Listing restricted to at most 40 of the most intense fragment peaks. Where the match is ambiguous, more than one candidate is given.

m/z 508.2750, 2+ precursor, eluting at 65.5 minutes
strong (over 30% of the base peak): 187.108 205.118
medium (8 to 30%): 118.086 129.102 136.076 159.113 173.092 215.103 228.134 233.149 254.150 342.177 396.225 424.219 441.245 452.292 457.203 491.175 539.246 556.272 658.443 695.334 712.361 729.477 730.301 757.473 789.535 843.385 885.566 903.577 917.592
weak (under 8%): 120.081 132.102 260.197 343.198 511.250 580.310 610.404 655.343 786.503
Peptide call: DVAGNVVGVSV
Probability: 99%
Runners-up: none
PTMs: none; Molecular formula: C43H74N12O16; Monoisotopic mass: 1014.5346 Da; Precursor mass error: +0.9 ppm; Matched intensity: 49%; Cleavages seen: 7 of 10; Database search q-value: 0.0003; From protein: ER membrane protein complex subunit 10 (EMC10, Q5UCC4); Organism: Homo sapiens; Order not shown by the fragments: D1-V2, A3-N5
Peak annotations: y1 = 118.086, a2 = 187.108, y2 = 205.118, b2 = 215.103, internal VAG = 228.134, internal VAGN = 342.177, y4-18 = 343.198, b5 = 457.203, b6-17 = 539.246, b6 = 556.272, b7 = 655.343, b8-17 = 695.334, b8 = 712.361

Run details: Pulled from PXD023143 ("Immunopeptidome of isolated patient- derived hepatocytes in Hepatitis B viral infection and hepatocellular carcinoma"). Biological source: Homo sapiens. Sample details: extract: HLA-I bound peptides (immunoprecipitation). No protease step here; the peptides were measured undigested. Precursors were fragmented using HCD; instrument: Orbitrap Fusion Lumos.